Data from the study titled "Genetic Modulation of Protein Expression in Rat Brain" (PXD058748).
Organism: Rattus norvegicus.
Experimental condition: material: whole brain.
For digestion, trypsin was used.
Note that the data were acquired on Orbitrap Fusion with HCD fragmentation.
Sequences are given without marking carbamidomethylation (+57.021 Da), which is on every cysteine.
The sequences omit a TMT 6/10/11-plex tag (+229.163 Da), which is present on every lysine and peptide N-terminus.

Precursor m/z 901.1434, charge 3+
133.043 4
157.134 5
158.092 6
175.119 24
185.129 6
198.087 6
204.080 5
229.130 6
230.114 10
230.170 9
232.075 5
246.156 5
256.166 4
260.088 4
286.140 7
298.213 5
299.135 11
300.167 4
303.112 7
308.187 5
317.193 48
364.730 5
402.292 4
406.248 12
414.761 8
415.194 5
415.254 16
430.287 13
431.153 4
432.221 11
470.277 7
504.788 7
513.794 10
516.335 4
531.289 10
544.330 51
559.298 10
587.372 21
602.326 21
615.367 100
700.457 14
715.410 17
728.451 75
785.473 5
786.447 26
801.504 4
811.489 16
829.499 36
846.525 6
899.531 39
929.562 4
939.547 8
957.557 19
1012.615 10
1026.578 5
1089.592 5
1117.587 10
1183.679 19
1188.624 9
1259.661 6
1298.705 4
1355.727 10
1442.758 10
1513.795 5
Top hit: SLNALTQCAASGDGNILALAVDAAR 0.99
Chemical formula: C110[13C]4H194N33[15N]O39S
Error: +0.6 ppm
Matched intensity: 87%
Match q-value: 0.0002
Protein: Methylmalonyl-CoA mutase, mitochondrial (Mmut, D3ZKG1)
Location: 616-640
Organism: Rattus norvegicus
Measured neutral mass: 2700.408 Da
Fragment annotation:
175.119  y1
246.156  y2
317.193  y3
432.221  y4
531.289  y5
602.326  y6
715.410  y7
786.447  y8
899.531  y9
1012.615  y10
1183.679  y12
1298.705  y13
1355.727  y14
1442.758  y15
1513.795  y16
430.287  b2
544.330  b3
615.367  b4
728.451  b5
829.499  b6
957.557  b7
1117.587  b8
1188.624  b9
1259.661  b10
158.092  y1-NH3
229.130  y2-NH3
300.167  y3-NH3
415.194  y4-NH3
811.489  b6-H2O
939.547  b7-H2O
402.292  a2
516.335  a3
587.372  a4
700.457  a5
801.504  a6
929.562  a7
1089.592  a8
157.134  internal AL-CO
185.129  internal AL
204.080  internal CA-CO
230.114  internal TQ
232.075  internal CA
256.166  internal ALA
260.088  internal SGD
286.140  internal AVD
298.213  internal ILA
303.112  internal CAA
133.043  imm C(cam)
230.170  whole tag